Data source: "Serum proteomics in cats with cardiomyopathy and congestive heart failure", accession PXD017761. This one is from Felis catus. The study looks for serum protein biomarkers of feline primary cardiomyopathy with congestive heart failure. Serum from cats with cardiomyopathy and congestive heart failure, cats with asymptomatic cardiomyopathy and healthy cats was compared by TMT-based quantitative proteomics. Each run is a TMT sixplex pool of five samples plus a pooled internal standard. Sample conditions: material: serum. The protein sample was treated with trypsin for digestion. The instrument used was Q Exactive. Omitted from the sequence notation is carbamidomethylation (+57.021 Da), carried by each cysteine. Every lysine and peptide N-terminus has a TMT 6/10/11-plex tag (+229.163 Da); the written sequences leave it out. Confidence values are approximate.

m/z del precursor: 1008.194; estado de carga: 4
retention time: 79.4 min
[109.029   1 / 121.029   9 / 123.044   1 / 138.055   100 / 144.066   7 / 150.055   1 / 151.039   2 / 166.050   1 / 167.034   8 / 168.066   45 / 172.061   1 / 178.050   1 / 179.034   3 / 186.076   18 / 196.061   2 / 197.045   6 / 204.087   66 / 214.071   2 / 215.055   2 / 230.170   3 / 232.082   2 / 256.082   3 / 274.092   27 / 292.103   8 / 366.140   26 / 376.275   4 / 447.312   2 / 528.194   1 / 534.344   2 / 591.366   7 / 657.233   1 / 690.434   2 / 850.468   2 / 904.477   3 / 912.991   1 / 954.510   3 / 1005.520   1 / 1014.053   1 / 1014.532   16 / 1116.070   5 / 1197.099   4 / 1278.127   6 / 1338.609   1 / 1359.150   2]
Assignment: N(+2204.77)SSLCALCVGSAK - high
Modified residues: an N-glycan of composition HexNAc4Hex5NeuAc2 on N1
Chemical formula: C154[13C]8H271N25[15N]2O85S2
Backbone bonds with an ion: 6 of 12
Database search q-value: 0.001
Organism: Felis catus
Residues the ladder does not order: N1-L7
Peak labels: {"oxonium HexNAc fragment": 138.055, "oxonium HexNAc fragment": 144.066, "oxonium HexNAc-2H2O": 168.066, "oxonium HexNAc-H2O": 186.076, "oxonium HexNAc": 204.087, "whole tag": 230.170, "oxonium NeuAc-H2O": 274.092, "oxonium NeuAc": 292.103, "oxonium HexHexNAc": 366.140, "y(1)": 376.275, "y(2)": 447.312, "oxonium Hex2HexNAc": 528.194, "y(3)": 534.344, "y(4)": 591.366, "oxonium HexHexNAcNeuAc": 657.233, "y(5)": 690.434, "y(6)": 850.468, "Y0++": 912.991, "Y1++": 1014.532, "Y2++": 1116.070, "Y3++": 1197.099, "Y4++": 1278.127, "Y5++": 1359.150}